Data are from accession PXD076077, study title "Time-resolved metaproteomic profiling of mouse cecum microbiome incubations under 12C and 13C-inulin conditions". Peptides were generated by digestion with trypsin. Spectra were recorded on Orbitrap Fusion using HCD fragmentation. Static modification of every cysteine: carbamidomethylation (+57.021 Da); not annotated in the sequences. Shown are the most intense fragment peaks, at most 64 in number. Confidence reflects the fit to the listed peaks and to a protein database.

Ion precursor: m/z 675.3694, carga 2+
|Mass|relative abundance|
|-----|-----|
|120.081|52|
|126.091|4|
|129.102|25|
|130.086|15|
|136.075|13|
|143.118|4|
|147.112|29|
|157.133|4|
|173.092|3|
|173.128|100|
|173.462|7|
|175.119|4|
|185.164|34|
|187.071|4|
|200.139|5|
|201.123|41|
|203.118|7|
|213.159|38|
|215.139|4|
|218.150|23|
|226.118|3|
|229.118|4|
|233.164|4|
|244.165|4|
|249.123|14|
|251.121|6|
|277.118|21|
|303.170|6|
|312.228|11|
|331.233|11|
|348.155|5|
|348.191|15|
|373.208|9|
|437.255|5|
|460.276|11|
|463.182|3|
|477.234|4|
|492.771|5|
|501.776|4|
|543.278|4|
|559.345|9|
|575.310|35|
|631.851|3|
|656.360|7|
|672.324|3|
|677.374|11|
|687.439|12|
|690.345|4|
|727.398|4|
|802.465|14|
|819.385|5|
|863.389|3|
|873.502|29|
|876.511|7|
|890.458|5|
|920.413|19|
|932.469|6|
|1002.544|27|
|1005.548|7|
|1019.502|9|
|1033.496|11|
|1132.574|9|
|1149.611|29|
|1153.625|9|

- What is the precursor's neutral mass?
  1348.724 Da, the result of (m/z minus 1.00728) times 2.

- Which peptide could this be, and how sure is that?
  SLFEADKVELAK, 0.99

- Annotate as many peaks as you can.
  y1 147.112; y2 218.150; y3 331.233; y4 460.276; y5 559.345; y6 687.439; y7 802.465; y8 873.502; y8^2 437.255; y9 1002.544; y9^2 501.776; y10 1149.611; y10^2 575.310; y11^2 631.851; b2 201.123; b3 348.191; b4 477.234; b8 890.458; b9 1019.502; y1-18 129.102; y1-17 130.086; y2-18 200.139; y9-18^2 492.771; a2 173.128; internal AD 187.071; internal VE 229.118; internal FE-28 249.123; internal FE 277.118; internal FEA 348.155; internal FEAD 463.182; immonium F 120.081